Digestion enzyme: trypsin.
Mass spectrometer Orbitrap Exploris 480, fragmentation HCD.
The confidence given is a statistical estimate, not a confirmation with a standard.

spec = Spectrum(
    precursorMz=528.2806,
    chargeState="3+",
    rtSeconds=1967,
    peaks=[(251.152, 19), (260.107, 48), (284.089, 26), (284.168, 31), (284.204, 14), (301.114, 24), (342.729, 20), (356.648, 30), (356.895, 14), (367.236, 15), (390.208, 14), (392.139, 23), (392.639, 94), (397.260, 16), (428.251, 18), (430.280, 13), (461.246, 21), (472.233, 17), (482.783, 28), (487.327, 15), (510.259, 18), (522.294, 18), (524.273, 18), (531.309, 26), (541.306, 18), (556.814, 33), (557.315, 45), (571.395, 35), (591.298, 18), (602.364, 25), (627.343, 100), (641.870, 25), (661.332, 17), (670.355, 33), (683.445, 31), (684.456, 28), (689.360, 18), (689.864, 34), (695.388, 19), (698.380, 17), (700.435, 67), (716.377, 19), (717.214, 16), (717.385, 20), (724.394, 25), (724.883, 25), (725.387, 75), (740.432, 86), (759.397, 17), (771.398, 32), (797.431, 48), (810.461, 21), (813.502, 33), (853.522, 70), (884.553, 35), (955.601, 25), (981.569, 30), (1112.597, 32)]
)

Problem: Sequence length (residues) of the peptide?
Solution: 14 amino acid residues.

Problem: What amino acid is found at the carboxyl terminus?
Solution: K (lysine).

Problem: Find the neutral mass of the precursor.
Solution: By the relation M = (m/z − 1.00728) × 3, M is 1581.820 Da.

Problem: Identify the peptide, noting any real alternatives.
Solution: NGEAVMQLLTELHK
Match confidence: 0.99

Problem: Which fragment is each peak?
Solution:
284.168 → y2
397.260 → y3
627.343 → y5
740.432 → y6
853.522 → y7
981.569 → y8
1112.597 → y9
556.814 → y9++
641.870 → y11++
301.114 → b3
482.783 → y8-NH3++
284.089 → b3-NH3
557.315 → y9++ M+1

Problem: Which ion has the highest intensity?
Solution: The ion y5 gives the peak at m/z 627.343; it corresponds to the last 5 residues (TELHK), charge 1+.

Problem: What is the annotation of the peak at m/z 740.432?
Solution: Ion: y6. m/z: 740.432. Corresponds to the last 6 residues (LTELHK), charge 1+.